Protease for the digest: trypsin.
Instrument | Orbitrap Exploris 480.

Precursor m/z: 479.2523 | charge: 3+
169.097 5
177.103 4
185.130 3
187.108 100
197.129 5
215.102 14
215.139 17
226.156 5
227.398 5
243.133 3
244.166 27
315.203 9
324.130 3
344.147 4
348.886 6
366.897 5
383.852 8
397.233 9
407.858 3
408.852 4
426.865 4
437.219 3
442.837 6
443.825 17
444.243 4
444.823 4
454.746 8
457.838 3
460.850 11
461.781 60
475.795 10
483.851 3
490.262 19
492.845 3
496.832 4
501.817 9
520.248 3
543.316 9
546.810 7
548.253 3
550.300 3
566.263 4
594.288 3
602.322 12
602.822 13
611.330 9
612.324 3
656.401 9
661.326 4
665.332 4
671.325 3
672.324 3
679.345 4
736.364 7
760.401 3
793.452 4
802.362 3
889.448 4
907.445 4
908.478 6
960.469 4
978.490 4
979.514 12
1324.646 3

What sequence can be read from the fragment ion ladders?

The precursor m/z of 479.2523 at charge 3+ translates to a neutral mass of 1434.735 Da.

y series, C-terminal end first, starting from the mass of water plus a proton (19.018):
y2 244.166: +225.148 = a gap that may be K + P (this step gives no order)
y3 315.203: +71.037 = A
y4 444.243: +129.040 = E
y5 543.316: +99.073 = V
y6 656.401: +113.085 = L/I
y7 793.452: +137.051 = H
y8 908.478: +115.026 = D
y9 979.514: +71.036 = A
From the last y ion up to MH+: 456.23 = a gap of unknown composition

b series read N-terminus first; origin at a proton (1.007):
b2 215.102: +214.095 = a gap that may be D + V (this step gives no order)
b3 344.147: +129.045 = E

The complement of y 979.514 lies 113.09 from b 344.147: L/I

So far the sequence reads [gap 214.095]ELADHLVEA[gap 225.148], with masses in place of the unread parts. Each L may be isoleucine.

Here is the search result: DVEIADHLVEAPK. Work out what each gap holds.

The gap of 214.095 is DV, calculated 214.095.
The gap of 225.148 is PK, calculated 225.148.
Calculated mass 1434.735 Da; observed 1434.735 Da.

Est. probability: 99%
Labelled peaks: internal AP = 169.097, internal IA = 185.130, a2 = 187.108, b2 = 215.102, internal EI-CO = 215.139, y2-H2O = 226.156, internal EI = 243.133, y2 = 244.166, y3 = 315.203, internal ADH = 324.130, b3 = 344.147, y7²⁺ = 397.233, internal IADH = 437.219, y4 = 444.243, y8²⁺ = 454.746, y9²⁺ = 490.262, y5 = 543.316, y10²⁺ = 546.810, y11-H2O²⁺ = 602.322, y11-NH3²⁺ = 602.822, y11²⁺ = 611.330, y6 = 656.401, y7 = 793.452, y8 = 908.478, y9 = 979.514